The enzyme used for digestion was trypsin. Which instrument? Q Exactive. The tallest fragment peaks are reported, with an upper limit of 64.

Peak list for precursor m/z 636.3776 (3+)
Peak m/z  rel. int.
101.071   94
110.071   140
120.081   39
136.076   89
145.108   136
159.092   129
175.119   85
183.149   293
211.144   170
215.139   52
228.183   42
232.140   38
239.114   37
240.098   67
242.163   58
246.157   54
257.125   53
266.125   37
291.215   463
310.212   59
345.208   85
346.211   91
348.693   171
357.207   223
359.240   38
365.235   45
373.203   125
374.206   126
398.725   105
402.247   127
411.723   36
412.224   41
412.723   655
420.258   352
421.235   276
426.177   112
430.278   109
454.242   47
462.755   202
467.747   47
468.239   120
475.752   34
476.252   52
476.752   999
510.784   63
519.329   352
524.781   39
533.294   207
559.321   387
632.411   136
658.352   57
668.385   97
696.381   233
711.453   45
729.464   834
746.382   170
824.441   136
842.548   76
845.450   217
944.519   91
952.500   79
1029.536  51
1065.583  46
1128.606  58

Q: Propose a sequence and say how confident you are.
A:
- (itraq4)-TLAEHQQLIPLVEK(itraq4) (prob. 99%)

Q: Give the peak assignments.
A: 101.071 imm(Q), 110.071 imm(H), 145.108 intact tag, 183.149 int IP-CO, 211.144 int IP, 246.157 b1+, 257.125 int QQ, 266.125 int HQ, 291.215 y1+, 310.212 int PLV, 348.693 b5++, 359.240 b2+, 365.235 y5++, 402.247 y2-H2O+, 412.723 b6++, 420.258 y2+, 430.278 b3+, 467.747 b7-H2O++, 468.239 b7-NH3++, 476.752 b7++, 519.329 y3+, 524.781 b8-NH3++, 533.294 b8++, 559.321 b4+, 632.411 y4+, 668.385 a5+, 696.381 b5+, 711.453 y5-H2O+, 729.464 y5+, 824.441 b6+, 842.548 y6+, 952.500 b7+, 1065.583 b8+